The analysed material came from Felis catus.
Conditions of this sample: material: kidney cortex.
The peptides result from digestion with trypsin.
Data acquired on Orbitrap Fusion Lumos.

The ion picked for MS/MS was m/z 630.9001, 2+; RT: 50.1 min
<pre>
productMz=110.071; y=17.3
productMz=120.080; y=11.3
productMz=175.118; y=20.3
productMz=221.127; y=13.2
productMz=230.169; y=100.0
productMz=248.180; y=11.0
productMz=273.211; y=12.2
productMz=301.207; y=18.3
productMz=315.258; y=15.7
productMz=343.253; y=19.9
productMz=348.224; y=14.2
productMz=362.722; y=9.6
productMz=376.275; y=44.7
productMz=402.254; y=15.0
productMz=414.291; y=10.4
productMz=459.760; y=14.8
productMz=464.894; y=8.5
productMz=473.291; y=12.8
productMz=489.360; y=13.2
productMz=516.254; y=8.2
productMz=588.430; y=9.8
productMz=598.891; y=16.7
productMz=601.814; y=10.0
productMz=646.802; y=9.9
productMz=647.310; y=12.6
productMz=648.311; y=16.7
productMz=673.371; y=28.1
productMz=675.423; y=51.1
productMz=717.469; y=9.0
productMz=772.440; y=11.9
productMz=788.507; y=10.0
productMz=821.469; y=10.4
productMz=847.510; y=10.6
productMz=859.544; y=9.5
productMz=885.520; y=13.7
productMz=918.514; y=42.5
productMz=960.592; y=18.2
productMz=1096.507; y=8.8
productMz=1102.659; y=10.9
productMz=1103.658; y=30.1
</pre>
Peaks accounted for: {"230.169": "whole tag", "273.211": "a1", "301.207": "b1", "376.275": "y1", "402.254": "b2", "473.291": "b3", "489.360": "y2", "588.430": "y3", "673.371": "b5", "717.469": "y4", "772.440": "b6", "788.507": "y5", "859.544": "y6", "885.520": "b7", "960.592": "y7"}
Proposed peptide: [TMT6plex]-ATAAEVLK[TMT6plex] (secure)
Mods: a TMT 6/10/11-plex tag on the N-terminus and a TMT 6/10/11-plex tag on K8
Molecular formula: C51[13C]8H103N11[15N]2O16
Theoretical neutral mass: 1259.7855 Da
Matched intensity: 45%
Bonds covered: 7 of 7
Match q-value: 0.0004
Protein's organism: Felis catus